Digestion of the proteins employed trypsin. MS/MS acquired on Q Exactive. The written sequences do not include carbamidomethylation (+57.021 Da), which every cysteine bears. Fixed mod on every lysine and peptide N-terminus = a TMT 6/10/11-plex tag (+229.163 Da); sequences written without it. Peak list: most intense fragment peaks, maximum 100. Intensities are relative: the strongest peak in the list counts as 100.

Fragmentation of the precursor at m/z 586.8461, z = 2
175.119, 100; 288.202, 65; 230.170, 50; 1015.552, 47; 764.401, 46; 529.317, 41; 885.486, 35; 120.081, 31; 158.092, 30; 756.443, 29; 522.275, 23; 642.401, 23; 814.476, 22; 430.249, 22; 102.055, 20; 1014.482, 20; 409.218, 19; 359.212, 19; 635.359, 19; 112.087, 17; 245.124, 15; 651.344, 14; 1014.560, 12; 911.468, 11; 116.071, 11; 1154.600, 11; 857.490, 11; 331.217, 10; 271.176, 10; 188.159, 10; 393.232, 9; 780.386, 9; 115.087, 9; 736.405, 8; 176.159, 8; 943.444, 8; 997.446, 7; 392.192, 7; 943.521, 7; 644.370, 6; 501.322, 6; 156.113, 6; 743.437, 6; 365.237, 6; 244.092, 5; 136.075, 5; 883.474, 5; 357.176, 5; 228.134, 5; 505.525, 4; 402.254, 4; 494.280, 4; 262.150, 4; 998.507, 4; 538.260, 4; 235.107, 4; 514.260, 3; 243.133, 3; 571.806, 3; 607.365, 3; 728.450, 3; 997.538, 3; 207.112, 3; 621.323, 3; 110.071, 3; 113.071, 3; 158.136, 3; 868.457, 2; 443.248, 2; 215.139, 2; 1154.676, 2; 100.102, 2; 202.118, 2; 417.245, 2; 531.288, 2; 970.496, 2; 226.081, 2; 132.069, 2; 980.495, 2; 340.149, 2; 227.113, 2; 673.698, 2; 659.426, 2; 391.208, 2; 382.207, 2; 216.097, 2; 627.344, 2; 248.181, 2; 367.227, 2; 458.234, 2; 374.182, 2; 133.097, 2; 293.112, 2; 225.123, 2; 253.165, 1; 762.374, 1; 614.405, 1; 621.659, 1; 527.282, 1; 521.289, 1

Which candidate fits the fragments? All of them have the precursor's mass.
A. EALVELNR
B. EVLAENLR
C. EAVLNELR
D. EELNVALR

Answer: C
Matches (b and y ions) = 8 for A, 8 for B, 13 for C and 5 for D.

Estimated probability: 0.99
Fragment matches:
- 102.06: imm E
- 112.09: imm R-NH3
- 158.09: y1-NH3
- 175.12: y1
- 215.14: internal EL-CO
- 216.10: internal NE-CO
- 225.12: internal EL-H2O
- 226.08: internal NE-H2O
- 228.13: internal LN
- 230.17: intact tag
- 243.13: internal EL
- 244.09: internal NE
- 271.18: y2-NH3
- 288.20: y2
- 331.22: a1
- 357.18: internal LNE
- 359.21: b1
- 402.25: a2
- 417.25: y3
- 430.25: b2
- 501.32: a3
- 514.26: y4-NH3
- 529.32: b3
- 531.29: y4
- 614.41: a4
- 627.34: y5-NH3
- 642.40: b4
- 644.37: y5
- 728.45: a5
- 743.44: y6
- 756.44: b5
- 814.48: y7
- 857.49: a6
- 868.46: b6-NH3
- 885.49: b6